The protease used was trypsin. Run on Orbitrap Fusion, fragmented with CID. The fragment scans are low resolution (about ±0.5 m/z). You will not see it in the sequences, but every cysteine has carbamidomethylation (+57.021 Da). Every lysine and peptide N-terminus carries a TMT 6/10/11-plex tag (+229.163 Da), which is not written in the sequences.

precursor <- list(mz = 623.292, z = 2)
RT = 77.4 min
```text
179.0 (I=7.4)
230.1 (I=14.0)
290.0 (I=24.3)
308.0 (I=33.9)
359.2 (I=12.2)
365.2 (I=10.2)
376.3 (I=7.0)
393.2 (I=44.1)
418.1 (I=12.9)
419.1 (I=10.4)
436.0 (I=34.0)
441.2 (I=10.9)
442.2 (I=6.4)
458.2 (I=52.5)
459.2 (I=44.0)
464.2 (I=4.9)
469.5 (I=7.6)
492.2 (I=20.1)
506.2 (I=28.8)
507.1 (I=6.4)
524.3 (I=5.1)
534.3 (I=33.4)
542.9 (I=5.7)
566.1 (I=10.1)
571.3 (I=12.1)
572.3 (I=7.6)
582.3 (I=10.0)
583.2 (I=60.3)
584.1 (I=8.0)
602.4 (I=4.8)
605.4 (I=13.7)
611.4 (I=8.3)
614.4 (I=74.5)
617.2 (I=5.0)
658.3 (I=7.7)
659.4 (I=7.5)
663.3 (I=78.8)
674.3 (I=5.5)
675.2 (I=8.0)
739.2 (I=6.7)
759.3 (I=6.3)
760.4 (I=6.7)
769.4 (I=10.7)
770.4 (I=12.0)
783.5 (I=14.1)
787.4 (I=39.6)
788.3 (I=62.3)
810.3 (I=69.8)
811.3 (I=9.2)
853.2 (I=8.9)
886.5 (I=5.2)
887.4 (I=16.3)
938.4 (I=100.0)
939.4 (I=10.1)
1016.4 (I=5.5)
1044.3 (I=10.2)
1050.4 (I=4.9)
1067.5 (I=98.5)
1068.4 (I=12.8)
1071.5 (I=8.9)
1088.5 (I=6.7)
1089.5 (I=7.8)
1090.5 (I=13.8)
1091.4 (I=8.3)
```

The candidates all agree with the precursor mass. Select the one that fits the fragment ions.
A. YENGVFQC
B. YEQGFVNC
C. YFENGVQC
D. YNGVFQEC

It's D: YNGVFQEC.

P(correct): 0.99
Interpreted peaks:
938.4  b6
1067.5  b7
663.3  b4
614.4  parent-H2O(2+)
810.3  b5
583.2  y4
393.2  b1
436.0  y3
308.0  y2
290.0  y2-H2O
418.1  y3-H2O
1068.4  b7 isotope
365.2  a1
566.1  y4-NH3
939.4  b6 isotope
811.3  b5 isotope
853.2  y7
584.1  y4 isotope
179.0  y1
739.2  y6